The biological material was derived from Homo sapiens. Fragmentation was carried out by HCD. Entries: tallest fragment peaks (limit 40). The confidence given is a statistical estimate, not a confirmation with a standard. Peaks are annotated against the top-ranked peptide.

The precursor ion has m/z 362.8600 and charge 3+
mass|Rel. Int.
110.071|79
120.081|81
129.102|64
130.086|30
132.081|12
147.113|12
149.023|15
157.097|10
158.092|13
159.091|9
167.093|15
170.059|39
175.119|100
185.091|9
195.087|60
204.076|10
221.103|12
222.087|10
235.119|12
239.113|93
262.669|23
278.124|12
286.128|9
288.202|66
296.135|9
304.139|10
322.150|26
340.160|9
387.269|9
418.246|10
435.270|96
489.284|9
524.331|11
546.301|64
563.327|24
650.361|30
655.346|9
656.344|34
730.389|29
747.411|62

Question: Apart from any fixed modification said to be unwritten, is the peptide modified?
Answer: Negative.

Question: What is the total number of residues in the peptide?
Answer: It contains 9 residues.

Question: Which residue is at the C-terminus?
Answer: Arginine, i.e. R.

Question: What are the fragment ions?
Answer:
175.119 y(1) +R
288.202 y(2) +L
435.270 y(3) +F
563.327 y(4) +Q
650.361 y(5) +S
747.411 y(6) +P
340.160 b(3) +TTH
158.092 y(1)-NH3
418.246 y(3)-NH3
546.301 y(4)-NH3
730.389 y(6)-NH3
185.091 b(2)-H2O
322.150 b(3)-H2O
221.103 internal TH-H2O
235.119 internal HP
239.113 internal TH
110.071 imm H
120.081 imm F

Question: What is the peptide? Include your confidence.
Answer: TTHPSQFLR, probability 98%

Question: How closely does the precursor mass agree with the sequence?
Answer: Using the theoretical m/z of 362.8612, one obtains an error of -3.3 ppm.

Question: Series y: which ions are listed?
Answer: y1, y2, y3, y4, y5 and y6.

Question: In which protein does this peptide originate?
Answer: Exportin-5 (XPO5, Q9HAV4), residues 360 to 368.

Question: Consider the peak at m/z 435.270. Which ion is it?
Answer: Peak m/z 435.270 -> y(3): the last 3 residues (FLR), charge 1+.